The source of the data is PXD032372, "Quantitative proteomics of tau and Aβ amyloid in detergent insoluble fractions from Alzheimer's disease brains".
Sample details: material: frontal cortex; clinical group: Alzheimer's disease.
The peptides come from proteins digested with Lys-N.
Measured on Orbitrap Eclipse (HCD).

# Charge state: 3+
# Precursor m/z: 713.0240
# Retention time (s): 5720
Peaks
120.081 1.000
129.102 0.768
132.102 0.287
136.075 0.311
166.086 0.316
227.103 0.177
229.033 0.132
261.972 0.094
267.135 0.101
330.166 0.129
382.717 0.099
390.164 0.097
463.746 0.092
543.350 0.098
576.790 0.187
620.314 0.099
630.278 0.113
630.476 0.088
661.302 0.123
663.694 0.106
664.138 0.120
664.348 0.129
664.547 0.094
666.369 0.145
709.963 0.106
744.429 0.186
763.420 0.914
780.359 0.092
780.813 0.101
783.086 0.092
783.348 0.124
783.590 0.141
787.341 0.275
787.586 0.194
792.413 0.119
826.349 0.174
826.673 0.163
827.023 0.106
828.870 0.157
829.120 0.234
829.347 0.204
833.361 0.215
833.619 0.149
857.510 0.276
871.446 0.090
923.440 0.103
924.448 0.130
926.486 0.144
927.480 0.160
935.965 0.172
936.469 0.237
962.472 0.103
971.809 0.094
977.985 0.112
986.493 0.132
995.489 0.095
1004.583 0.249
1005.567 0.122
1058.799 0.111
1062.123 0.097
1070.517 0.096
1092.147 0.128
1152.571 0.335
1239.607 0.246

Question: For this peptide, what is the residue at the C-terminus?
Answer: Phenylalanine, written F.

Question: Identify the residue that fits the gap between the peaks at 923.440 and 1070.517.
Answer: Gap: 147.077 | Match: phenylalanine (F) | Residue mass: 147.068

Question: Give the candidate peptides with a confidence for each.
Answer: KKDFSSVFQFLREEETF 99%

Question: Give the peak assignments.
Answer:
F immonium: 120.081
b2 2+: 129.102
y1: 166.086
y2: 267.135
b11 2+: 664.348
b7: 792.413
b14 2+: 871.446
y7: 923.440
b15 2+: 935.965
b15 2+ isotope: 936.469
b16-NH3 2+: 977.985
b16 2+: 986.493
y8: 1070.517
Probable co-eluting peptide: KSTLINSLFLTDLYSPEYPGPSHRI [z=4] - y1 132.102, b5 543.350, y6 666.369, y7 763.420, b8 857.510, y8 926.486, y10 1152.571, y11 1239.607